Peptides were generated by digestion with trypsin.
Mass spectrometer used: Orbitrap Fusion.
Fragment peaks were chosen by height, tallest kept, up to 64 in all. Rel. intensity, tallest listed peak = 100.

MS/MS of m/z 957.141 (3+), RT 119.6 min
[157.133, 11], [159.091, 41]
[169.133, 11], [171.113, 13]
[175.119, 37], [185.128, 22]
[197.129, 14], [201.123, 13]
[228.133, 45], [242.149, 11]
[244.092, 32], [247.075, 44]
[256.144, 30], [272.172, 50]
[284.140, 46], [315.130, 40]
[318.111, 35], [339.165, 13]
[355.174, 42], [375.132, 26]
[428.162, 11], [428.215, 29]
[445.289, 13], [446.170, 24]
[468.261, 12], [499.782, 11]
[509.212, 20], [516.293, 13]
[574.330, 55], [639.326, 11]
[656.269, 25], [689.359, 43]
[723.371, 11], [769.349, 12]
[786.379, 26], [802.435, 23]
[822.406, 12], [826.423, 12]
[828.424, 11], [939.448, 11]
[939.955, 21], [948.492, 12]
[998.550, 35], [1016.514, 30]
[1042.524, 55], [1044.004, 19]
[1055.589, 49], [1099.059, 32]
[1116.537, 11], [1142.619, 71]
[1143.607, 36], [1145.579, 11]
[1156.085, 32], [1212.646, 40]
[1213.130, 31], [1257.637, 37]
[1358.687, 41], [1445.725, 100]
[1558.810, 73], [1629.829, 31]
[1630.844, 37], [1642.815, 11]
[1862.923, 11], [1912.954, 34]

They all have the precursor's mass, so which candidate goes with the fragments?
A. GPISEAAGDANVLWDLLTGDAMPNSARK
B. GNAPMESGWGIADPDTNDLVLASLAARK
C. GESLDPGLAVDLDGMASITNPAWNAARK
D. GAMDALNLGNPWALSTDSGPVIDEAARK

Pick D, GAMDALNLGNPWALSTDSGPVIDEAARK.

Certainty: confident
Marked peaks: {"157.133": "internal AL-28", "159.091": "Imm-W", "169.133": "internal PV-28", "171.113": "internal LG", "185.128": "internal AL", "197.129": "internal PV", "201.123": "internal LS", "228.133": "internal LN", "247.075": "internal MD", "256.144": "internal PW-28", "284.140": "internal PW", "318.111": "internal AMD", "355.174": "internal PWA", "375.132": "b4", "428.162": "b5-18", "445.289": "y4", "446.170": "b5", "468.261": "internal PWAL", "499.782": "y9^2+", "574.330": "y5", "656.269": "b7-17", "689.359": "y6", "723.371": "y14^2+", "769.349": "b8-17", "786.379": "b8", "802.435": "y7", "939.448": "b10-18", "948.492": "y18-17^2+", "998.550": "y9", "1042.524": "y20^2+", "1055.589": "y10", "1099.059": "y21^2+", "1142.619": "y11", "1156.085": "y22^2+", "1212.646": "y23^2+", "1257.637": "y12", "1358.687": "y13", "1445.725": "y14", "1558.810": "y15", "1629.829": "y16", "1630.844": "y16 13C", "1912.954": "y18"}